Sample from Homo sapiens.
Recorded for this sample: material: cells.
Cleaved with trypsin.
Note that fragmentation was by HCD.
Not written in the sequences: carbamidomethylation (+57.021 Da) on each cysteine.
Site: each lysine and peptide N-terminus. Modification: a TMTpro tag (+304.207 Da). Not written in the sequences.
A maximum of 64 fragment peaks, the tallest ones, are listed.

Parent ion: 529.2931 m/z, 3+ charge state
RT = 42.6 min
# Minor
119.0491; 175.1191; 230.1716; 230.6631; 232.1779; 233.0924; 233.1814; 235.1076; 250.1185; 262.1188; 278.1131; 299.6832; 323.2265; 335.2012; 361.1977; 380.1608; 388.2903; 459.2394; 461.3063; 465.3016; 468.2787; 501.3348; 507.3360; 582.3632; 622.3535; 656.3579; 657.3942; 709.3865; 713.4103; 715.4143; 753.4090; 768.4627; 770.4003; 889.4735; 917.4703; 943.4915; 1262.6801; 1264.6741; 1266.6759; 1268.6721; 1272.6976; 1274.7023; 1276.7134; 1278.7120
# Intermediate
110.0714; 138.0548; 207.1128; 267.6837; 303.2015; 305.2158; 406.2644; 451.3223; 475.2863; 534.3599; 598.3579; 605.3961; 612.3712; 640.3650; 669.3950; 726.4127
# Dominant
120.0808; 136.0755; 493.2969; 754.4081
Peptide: TSFNYAM(ox)K
Certainty: very high, 99%
Modifications: oxidation on M7; Share of listed intensity explained: 82%; Bond coverage: 7 of 7; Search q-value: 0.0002; Residues the ladder does not order: none
Assignments:
* 120.0808 = immonium F
* 136.0755 = immonium Y
* 207.1128 = internal-SF-28
* 235.1076 = internal-SF
* 250.1185 = internal-NY-28
* 262.1188 = internal-FN
* 267.6837 = y2-64^2
* 278.1131 = internal-NY
* 299.6832 = y2^2
* 303.2015 = y3-64^2
* 305.2158 = cleaved tag
* 335.2012 = y3^2
* 406.2644 = b1
* 451.3223 = y1
* 465.3016 = a2
* 475.2863 = b2-18
* 493.2969 = b2
* 534.3599 = y2-64
* 598.3579 = y2
* 605.3961 = y3-64
* 612.3712 = a3
* 622.3535 = b3-18
* 640.3650 = b3
* 669.3950 = y3
* 726.4127 = a4
* 754.4081 = b4
* 768.4627 = y4-64
* 889.4735 = a5
* 917.4703 = b5